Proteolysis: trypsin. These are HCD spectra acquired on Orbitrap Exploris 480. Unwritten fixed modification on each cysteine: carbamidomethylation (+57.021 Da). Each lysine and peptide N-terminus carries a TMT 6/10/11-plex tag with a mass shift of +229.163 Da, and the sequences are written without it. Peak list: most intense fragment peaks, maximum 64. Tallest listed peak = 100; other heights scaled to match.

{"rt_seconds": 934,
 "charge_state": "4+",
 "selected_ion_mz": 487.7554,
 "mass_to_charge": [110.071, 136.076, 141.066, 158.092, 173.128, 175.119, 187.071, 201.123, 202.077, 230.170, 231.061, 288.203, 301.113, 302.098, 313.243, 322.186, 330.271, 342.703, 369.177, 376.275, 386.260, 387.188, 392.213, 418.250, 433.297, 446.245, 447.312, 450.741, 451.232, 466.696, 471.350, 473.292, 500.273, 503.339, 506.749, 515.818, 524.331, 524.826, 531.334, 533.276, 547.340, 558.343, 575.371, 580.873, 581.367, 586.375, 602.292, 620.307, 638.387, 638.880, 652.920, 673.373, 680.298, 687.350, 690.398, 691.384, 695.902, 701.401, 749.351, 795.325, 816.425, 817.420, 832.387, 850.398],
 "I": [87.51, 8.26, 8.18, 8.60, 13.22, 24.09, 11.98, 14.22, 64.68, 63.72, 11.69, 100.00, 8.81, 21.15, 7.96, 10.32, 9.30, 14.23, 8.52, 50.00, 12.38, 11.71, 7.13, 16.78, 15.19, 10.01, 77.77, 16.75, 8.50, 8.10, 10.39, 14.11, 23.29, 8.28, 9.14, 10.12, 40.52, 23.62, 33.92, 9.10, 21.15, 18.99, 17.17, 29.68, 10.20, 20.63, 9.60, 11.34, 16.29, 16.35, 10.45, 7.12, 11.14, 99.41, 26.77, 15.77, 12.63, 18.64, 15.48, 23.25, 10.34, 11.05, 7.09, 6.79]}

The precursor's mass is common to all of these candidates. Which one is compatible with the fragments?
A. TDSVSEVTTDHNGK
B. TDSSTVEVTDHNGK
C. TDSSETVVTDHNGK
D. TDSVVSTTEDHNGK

Final answer: C, TDSSETVVTDHNGK. Matched fragment ions of the b and y series: 7 for A, 9 for B, 11 for C and 6 for D.

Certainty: 0.99
Fragment matches: Imm-H (110.071); tag ion (230.170); y4²⁺ (342.703); y1 (376.275); a2 (418.250); y2 (433.297); b2 (446.245); y6²⁺ (450.741); y7²⁺ (500.273); b3 (533.276); y3 (547.340); b4 (620.307); b5 (749.351); b6-H2O (832.387); b6 (850.398)